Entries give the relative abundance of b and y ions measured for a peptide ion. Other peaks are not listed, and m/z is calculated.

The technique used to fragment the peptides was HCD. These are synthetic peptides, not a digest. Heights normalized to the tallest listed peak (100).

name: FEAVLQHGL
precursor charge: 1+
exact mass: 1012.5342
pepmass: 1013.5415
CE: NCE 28
|m/z|intensidad|asignación|
|:-:|:-:|:-:|
|277.118|6|b2|
|326.182|100|y3|
|348.155|28|b3|
|447.224|22|b4|
|454.241|25|y4|
|560.308|14|b5|
|567.325|36|y5|
|666.393|10|y6|
|688.366|15|b6|
|737.430|17|y7|
|825.425|42|b7|
|866.473|2|y8|
|882.447|21|b8|
END

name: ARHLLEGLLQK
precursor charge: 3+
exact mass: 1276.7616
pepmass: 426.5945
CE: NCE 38
|m/z|intensidad|asignación|
|:-:|:-:|:-:|
|147.113|13|y1|
|183.106|11|b3++|
|228.146|41|b2|
|239.648|8|b4++|
|275.171|12|y2|
|296.190|5|b5++|
|360.711|6|b6++|
|365.204|100|b3|
|388.255|12|y3|
|389.222|20|b7++|
|445.764|2|b8++|
|478.288|65|b4|
|501.340|3|y4|
|558.361|8|y5|
|591.373|10|b5|
|687.404|6|y6|
|720.415|6|b6|
|777.437|32|b7|
|800.488|2|y7|
|890.521|8|b8|
|1003.605|1|b9|
END

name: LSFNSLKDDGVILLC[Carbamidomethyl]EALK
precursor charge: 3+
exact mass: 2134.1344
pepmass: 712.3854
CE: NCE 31
|m/z|intensidad|asignación|
|:-:|:-:|:-:|
|147.113|20|y1|
|201.123|17|b2|
|331.234|10|y3|
|423.741|6|y7++|
|460.277|14|y4|
|588.798|10|b11++|
|620.307|46|y5|
|645.340|8|b12++|
|662.351|8|b6|
|733.391|100|y6|
|837.461|10|y15++|
|846.475|86|y7|
|959.559|47|y8|
|968.016|17|y17++|
|1011.532|14|y18++|
|1077.521|27|b10|
|1176.589|46|b11|
|1289.674|12|b12|
END

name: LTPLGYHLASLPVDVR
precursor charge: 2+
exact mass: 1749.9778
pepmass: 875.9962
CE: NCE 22
|m/z|intensidad|asignación|
|:-:|:-:|:-:|
|175.119|6|y1|
|215.139|2|b2|
|274.187|39|y2|
|482.297|2|b5|
|553.819|1|y10++|
|585.336|13|y5|
|635.351|2|y11++|
|645.361|5|b6|
|663.862|5|y12++|
|698.420|5|y6|
|768.930|100|y14++|
|782.420|8|b7|
|785.452|7|y7|
|819.454|4|y15++|
|856.489|16|y8|
|895.504|11|b8|
|966.541|5|b9|
|969.573|7|y9|
|1053.573|2|b10|
|1106.632|9|y10|
|1166.657|8|b11|
|1269.695|3|y11|
|1326.716|4|y12|
|1477.805|21|b14|
|1536.853|1|y14|
|1576.873|3|b15|
END

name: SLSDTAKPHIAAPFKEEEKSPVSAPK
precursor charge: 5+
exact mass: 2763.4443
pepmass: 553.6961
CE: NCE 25
|m/z|intensidad|asignación|
|:-:|:-:|:-:|
|147.113|2|y1|
|201.123|100|b2|
|244.166|14|y2|
|288.155|10|b3|
|299.682|32|y6++|
|315.203|2|y3|
|343.198|19|y7++|
|374.536|1|b11+++|
|398.216|1|b12+++|
|400.875|1|y11+++|
|402.235|16|y4|
|403.182|3|b4|
|407.245|2|y8++|
|443.573|2|y12+++|
|469.241|4|b9++|
|471.766|8|y9++|
|492.596|1|y13+++|
|501.303|5|y5|
|504.230|1|b5|
|524.947|10|y14+++|
|525.783|3|b10++|
|536.288|19|y10++|
|561.301|3|b11++|
|565.302|1|b16+++|
|572.305|6|y16+++|
|575.267|1|b6|
|596.820|7|b12++|
|598.356|18|y6|
|600.809|8|y11++|
|608.316|3|b17+++|
|610.000|11|y17+++|
|645.346|2|b13++|
|651.330|4|b18+++|
|655.686|1|y18+++|
|664.856|3|y12++|
|685.388|8|y7|
|688.037|9|y19+++|
|694.029|10|b19+++|
|718.880|3|b14++|
|723.039|6|b20+++|
|730.735|1|y20+++|
|754.414|5|y21+++|
|782.928|1|b15++|
|786.917|15|y14++|
|788.097|12|y22+++|
|822.436|8|y15++|
|826.439|2|y23+++|
|841.103|1|b24+++|
|857.954|16|y16++|
|914.496|2|y17++|
|976.492|1|b18++|
|1031.552|1|y19++|
|1200.611|1|y11|
END

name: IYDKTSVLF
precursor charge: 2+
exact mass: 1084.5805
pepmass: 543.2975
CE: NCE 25
|m/z|intensidad|asignación|
|:-:|:-:|:-:|
|166.086|100|y1|
|277.155|11|b2|
|279.170|18|y2|
|404.216|6|b7++|
|460.758|4|b8++|
|520.277|5|b4|
|807.425|36|b7|
|809.440|37|y7|
|920.509|45|b8|
|972.504|24|y8|
END

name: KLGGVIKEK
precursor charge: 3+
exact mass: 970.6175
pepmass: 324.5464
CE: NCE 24
|m/z|intensidad|asignación|
|:-:|:-:|:-:|
|259.171|32|y4++|
|356.229|18|b4|
|365.727|59|y7++|
|404.250|72|y3|
|422.269|100|y8++|
|455.298|32|b5|
|517.334|45|y4|
|730.446|42|y7|
END